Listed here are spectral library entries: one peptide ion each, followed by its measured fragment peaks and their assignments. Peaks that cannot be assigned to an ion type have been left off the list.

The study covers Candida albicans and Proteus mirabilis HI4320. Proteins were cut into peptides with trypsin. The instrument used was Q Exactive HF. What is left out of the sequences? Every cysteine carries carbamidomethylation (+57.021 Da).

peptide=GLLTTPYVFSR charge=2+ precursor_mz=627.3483
120.0812  47 <F immonium>
136.0754  33 <Y immonium>
143.1176  65 <a2>
158.0922  11 <y1-NH3>
171.1131  39 <b2>
175.1193  35 <y1>
187.1439  25 <internal-LT-CO>
197.1284  16 <internal-LT-H2O>
199.1083  11 <internal-TP>
199.1804  37 <internal-LL-CO>
215.1381  15 <internal-LT>
227.1758  14 <internal-LL>
233.1296  20 <internal-PY-CO>
245.1255  17 <y2-NH3>
261.1240  33 <internal-PY>
262.1507  36 <y2>
284.1983  10 <b3>
360.1924  19 <internal-PYV>
367.2345  11 <b4-H2O>
392.1924  8 <y3-NH3>
409.2247  21 <y3>
468.2770  8 <b5-H2O>
508.2895  15 <y4>
671.3471  21 <y5>
751.3722  12 <y6-NH3>
768.4031  100 <y6>
869.4402  28 <y7>
970.4954  36 <y8>
1083.5802  10 <y9>
P(correct): 0.99